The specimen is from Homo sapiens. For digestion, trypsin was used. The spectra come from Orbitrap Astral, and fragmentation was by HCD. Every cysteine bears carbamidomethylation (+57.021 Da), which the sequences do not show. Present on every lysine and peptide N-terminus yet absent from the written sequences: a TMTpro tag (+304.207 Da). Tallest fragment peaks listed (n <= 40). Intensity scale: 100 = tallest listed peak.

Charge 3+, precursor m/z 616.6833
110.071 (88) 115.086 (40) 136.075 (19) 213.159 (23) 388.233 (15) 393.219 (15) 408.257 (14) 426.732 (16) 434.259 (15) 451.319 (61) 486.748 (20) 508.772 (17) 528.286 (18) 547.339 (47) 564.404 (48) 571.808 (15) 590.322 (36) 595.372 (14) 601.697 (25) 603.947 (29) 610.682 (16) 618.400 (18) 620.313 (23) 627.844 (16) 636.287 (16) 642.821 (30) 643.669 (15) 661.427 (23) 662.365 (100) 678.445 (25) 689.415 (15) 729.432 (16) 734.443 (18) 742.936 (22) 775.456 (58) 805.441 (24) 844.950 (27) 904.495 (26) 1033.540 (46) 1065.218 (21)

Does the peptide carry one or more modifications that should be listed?
None.

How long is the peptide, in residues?
It has 10 residues.

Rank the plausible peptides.
LDEIEEHNIK (almost certain)

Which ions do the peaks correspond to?
451.319 is y1+ +K, 564.404 is y2+ +I, 678.445 is y3+ +N, 408.257 is y4++ +H, 662.365 is b3+ +LDE, 775.456 is b4+ +I, 904.495 is b5+ +E, 1033.540 is b6+ +E, 642.821 is b8++ +HN, 661.427 is y3-NH3+, 528.286 is y6-H2O++, 610.682 is parent-H2O+++, 110.071 is immonium H

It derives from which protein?
Septin-2 (SEPTIN2, Q15019), residues 200 to 209.

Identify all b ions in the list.
b3, b4, b5, b6 and b8.

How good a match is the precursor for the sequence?
The mass error is -0.3 ppm, as the calculated m/z is 616.6835.

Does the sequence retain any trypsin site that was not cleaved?
Missed cleavages: none.